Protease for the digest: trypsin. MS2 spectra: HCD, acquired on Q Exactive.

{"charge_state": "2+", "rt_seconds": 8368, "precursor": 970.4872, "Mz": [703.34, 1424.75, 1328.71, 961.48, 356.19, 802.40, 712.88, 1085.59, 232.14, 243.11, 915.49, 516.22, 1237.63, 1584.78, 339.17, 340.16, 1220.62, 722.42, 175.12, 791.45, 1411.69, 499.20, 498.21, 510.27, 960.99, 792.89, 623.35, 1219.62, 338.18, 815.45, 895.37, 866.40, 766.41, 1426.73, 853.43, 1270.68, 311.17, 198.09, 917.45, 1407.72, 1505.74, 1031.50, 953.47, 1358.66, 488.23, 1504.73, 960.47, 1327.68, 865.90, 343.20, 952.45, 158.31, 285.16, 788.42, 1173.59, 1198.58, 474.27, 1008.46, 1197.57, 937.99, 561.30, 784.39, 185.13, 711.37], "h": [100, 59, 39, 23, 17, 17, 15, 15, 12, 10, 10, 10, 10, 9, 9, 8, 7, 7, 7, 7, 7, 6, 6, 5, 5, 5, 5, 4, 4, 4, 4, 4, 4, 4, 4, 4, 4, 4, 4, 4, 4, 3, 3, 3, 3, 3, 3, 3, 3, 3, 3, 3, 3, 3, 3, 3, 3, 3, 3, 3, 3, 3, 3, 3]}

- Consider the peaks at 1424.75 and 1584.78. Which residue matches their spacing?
  A difference of 160.03 is observed; it matches cysteine (C) with carbamidomethylation, residue mass 160.03.

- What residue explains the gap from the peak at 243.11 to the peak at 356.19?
  The match is leucine or isoleucine (L/I): gap 113.08, residue mass 113.08.

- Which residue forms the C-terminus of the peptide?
  Arginine, R.

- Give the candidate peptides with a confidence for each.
  QNLC(cam)PGGQGLLVPSTADGR
Probability: 0.99

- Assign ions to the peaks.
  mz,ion
175.12,y1
232.14,y2
243.11,b2
338.18,b3-18
339.17,b3-17
340.16,int(PGGQ)
356.19,b3
488.23,a4
498.21,b4-18
499.20,b4-17
510.27,int(PGGQGL)
516.22,b4
703.34,y7
712.88,y15^2
784.39,y8-18
792.89,y16^2
802.40,y8
895.37,b9-17
915.49,y9
961.48,precursor-18^2
1008.46,b10-17
1085.59,y11
1219.62,b12-18
1237.63,b12
1270.68,y13
1407.72,y15-17
1424.75,y15
1505.74,b15-17
1584.78,y16

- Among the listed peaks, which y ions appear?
  y1, y2, y7, y8, y9, y11, y13, y15 and y16.

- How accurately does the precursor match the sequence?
  The deviation from the calculated m/z of 970.4864 is +0.9 ppm.